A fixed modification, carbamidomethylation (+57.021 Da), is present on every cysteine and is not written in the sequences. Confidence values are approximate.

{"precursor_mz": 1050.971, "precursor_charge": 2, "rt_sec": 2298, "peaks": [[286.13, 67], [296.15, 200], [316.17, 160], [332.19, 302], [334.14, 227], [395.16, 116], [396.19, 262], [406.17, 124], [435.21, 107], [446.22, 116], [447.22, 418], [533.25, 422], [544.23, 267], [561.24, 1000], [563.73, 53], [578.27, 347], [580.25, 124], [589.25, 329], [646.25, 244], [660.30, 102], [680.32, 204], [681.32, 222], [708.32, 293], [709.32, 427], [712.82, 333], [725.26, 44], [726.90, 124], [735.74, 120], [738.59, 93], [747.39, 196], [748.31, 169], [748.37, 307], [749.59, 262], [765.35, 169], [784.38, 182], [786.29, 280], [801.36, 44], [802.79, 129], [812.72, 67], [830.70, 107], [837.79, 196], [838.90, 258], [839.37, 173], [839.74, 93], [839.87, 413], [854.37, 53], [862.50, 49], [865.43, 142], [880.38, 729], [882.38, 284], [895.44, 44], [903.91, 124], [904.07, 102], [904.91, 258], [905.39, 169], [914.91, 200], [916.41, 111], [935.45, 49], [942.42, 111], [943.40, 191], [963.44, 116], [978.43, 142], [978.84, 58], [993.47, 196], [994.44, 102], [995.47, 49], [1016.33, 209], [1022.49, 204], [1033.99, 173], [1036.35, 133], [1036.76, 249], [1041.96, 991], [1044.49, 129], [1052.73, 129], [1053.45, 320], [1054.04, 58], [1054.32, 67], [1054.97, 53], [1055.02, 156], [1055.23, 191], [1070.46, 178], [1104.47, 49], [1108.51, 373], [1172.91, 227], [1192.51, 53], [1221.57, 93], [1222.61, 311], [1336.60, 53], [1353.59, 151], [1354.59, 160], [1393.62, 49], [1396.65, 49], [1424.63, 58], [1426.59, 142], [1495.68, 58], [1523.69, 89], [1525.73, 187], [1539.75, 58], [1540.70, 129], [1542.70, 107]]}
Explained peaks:
y(3): 332.19
y(4): 447.22
y(5): 578.27
y(7): 748.37
y(11): 1108.51
y(12): 1221.57
y(13): 1336.60
y(14): 1393.62
y(15): 1540.70
y(16)++: 839.37
y(17)++: 903.91
b(4): 561.24
b(5): 708.32
b(7): 880.38
b(12): 1353.59
b(13): 1424.63
b(13)++: 712.82
b(14): 1523.69
y(6)-NH3: 660.30
y(9)-H2O: 916.41
b(3)-H2O: 406.17
a(3): 396.19
a(4): 533.25
a(5): 680.32
prec-H2O++: 1041.96
b(12) isotope: 1354.59
Peptide call: FFEHFGDLSSADAVMN[Deamidated]NAK
Conf.: good, 95%
Molecular formula: C93H133N23O31S
Theoretical neutral mass: 2099.9259 Da
Intensity explained: 39%
Cleavages seen: 12 of 18
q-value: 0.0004
Precursor neutral mass: 2099.927 Da
Order not shown by the fragments: S9-D12, N17-K19

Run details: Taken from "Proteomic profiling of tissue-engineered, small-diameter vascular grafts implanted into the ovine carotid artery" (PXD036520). The sample was obtained from Ovis aries. Digest: trypsin. Run on timsTOF Pro.